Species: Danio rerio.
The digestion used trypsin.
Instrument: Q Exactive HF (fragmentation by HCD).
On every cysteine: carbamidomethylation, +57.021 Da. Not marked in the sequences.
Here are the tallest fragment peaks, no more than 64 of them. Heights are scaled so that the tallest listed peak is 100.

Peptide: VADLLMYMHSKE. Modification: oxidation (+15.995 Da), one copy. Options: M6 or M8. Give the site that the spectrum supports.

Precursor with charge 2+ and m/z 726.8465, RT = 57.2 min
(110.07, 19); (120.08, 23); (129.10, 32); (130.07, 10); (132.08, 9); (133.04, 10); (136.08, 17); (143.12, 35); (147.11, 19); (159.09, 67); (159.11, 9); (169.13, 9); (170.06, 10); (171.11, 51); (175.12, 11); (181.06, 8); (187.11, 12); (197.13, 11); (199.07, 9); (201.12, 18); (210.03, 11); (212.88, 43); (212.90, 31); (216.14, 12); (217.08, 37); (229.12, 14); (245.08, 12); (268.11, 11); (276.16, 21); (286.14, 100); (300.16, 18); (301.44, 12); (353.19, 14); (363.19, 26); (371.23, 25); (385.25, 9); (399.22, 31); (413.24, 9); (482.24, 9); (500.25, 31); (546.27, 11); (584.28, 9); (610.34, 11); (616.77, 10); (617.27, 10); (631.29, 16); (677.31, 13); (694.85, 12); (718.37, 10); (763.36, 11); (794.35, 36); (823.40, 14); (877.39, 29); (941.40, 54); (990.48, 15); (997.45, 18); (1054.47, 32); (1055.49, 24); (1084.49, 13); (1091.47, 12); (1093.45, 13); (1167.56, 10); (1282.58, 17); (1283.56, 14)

The observation of y5 at 631.29 and y6 at 794.35 is consistent with M6 and inconsistent with M8. The answer is M6, corresponding to VADLLM(ox)YMHSKE.

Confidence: 99%
Explained peaks: 110.07 Imm-H; 136.08 Imm-Y; 143.12 a2; 171.11 b2; 201.12 int. DL-CO; 216.14 int. SK; 229.12 int. DL; 276.16 y2; 286.14 b3; 300.16 int. ADL; 353.19 int. HSK; 363.19 y3; 371.23 a4; 399.22 b4; 413.24 int. ADLL; 482.24 y4-H2O; 500.25 y4; 584.28 y9²⁺; 631.29 y5; 677.31 y11²⁺; 694.85 prec-CH4SO²⁺; 794.35 y6; 877.39 y7-CH4SO; 941.40 y7; 990.48 y8-CH4SO; 1054.47 y8; 1167.56 y9; 1282.58 y10